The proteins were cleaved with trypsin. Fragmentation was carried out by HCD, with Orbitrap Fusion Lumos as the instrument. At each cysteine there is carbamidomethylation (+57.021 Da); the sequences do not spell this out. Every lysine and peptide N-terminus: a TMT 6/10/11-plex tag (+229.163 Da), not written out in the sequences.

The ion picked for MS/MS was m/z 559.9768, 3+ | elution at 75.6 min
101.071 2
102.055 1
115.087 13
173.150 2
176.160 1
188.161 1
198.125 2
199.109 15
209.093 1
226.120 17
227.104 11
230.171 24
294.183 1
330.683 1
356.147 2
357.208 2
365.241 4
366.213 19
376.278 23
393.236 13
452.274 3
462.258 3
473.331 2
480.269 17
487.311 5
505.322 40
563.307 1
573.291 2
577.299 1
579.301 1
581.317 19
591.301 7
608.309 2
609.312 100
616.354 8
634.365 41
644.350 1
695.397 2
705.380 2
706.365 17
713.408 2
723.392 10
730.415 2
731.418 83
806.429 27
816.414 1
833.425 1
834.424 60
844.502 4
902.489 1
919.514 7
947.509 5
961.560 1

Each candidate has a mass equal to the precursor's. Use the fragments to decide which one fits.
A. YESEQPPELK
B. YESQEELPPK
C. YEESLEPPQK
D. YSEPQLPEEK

Candidate D. The b and y ions that match come to 3 for A, 4 for B, 2 for C and 12 for D.

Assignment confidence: 99%
Interpreted peaks: 376.28 (y(1)); 505.32 (y(2)); 634.37 (y(3)); 731.42 (y(4)); 366.21 (y(4)^2); 844.50 (y(5)); 393.24 (b(1)); 480.27 (b(2)); 609.31 (b(3)); 706.37 (b(4)); 834.42 (b(5)); 947.51 (b(6)); 487.31 (y(2)-18); 616.35 (y(3)-18); 713.41 (y(4)-18); 357.21 (y(4)-18^2); 462.26 (b(2)-18); 591.30 (b(3)-18); 816.41 (b(5)-18); 365.24 (a(1)); 452.27 (a(2)); 581.32 (a(3)); 806.43 (a(5)); 919.51 (a(6)); 198.13 (internal PQ-28); 199.11 (internal EP-28); 209.09 (internal EP-18); 226.12 (internal PQ); 227.10 (internal EP); 356.15 (internal PEE); 101.07 (immonium Q); 102.06 (immonium E); 230.17 (tag ion)